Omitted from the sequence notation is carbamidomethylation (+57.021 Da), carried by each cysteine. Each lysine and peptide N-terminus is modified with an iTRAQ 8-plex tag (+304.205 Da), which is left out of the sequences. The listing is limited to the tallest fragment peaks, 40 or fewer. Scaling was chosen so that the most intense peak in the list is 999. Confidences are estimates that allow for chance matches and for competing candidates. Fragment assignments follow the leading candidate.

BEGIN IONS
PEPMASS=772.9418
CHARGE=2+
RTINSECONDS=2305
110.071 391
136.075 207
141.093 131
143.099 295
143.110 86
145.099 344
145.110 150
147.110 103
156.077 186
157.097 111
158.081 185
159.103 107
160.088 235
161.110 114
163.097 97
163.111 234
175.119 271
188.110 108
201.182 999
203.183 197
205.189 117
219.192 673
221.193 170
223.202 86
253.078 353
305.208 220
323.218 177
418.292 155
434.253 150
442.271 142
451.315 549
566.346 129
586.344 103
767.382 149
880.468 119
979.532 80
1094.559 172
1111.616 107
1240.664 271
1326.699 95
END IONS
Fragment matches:
* 451.32 = y1+
* 1094.56 = b7+
* 434.25 = b1+
* 767.38 = b4+
* 566.35 = y2+
* 880.47 = b5+
* 1111.62 = y7+
* 979.53 = b6+
Sequence: Q[Deamidated]GFELVDK
Estimated confidence: 99%
Formula: C56[13C]14H113N15[15N]2O21 | Error: -1.1 ppm | Share of listed intensity explained: 17% | Bond coverage: 5 of 7 | Neutral mass: 1543.869 Da

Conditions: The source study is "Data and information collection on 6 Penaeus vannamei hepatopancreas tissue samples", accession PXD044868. Sample: Penaeus vannamei. Experimental condition: material: hepatopancreas; treatment: white spot syndrome virus infection; time: 12 h post infection. The protein sample was treated with trypsin for digestion. The instrument was Q Exactive HF.